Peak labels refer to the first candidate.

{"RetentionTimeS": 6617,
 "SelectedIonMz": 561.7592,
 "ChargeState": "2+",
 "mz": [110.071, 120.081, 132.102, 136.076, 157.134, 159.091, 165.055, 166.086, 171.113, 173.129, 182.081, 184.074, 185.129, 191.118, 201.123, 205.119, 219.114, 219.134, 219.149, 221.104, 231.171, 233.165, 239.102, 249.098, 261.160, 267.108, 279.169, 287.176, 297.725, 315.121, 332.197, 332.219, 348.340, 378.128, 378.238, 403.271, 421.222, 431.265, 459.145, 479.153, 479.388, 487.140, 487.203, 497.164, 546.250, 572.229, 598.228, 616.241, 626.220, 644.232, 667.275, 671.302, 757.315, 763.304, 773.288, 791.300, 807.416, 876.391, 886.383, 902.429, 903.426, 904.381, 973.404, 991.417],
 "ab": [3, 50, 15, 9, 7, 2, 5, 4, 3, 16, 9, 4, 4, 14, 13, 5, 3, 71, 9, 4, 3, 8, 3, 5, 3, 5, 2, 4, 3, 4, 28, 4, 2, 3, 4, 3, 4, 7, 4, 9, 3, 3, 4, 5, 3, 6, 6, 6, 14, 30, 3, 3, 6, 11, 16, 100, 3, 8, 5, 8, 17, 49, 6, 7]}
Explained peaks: 132.102 y1, 219.134 y2, 332.219 y3, 267.108 b2, 497.164 b4, 644.232 b5, 791.300 b6, 904.381 b7, 991.417 b8, 201.123 y2-H2O, 249.098 b2-H2O, 479.153 b4-H2O, 626.220 b5-H2O, 773.288 b6-H2O, 973.404 b8-H2O, 487.203 b8-H2O 2+, 616.241 a5, 763.304 a6, 876.391 a7, 233.165 int. FI-CO, 261.160 int. FI, 378.128 int. DDF, 110.071 immonium H, 120.081 immonium F
Match: EHDDFFISL (very strong, 99%)
Modifications: none
Formula: C52H71N11O17
Precursor error: +0.8 ppm
Share of listed intensity explained: 65%
Bonds covered: 6 of 8
Protein match: THO complex subunit 2 (THOC2, Q8NI27)

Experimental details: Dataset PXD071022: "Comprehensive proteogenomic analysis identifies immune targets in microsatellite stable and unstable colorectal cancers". Species of origin: Homo sapiens. Sample conditions: material: primary tumor tissue (colon); clinical group: colorectal adenocarcinoma; extract: HLA class I peptides (W6/32 immunoprecipitation). The peptides were not produced by a protease digestion step. Note that the instrument was Orbitrap Ascend.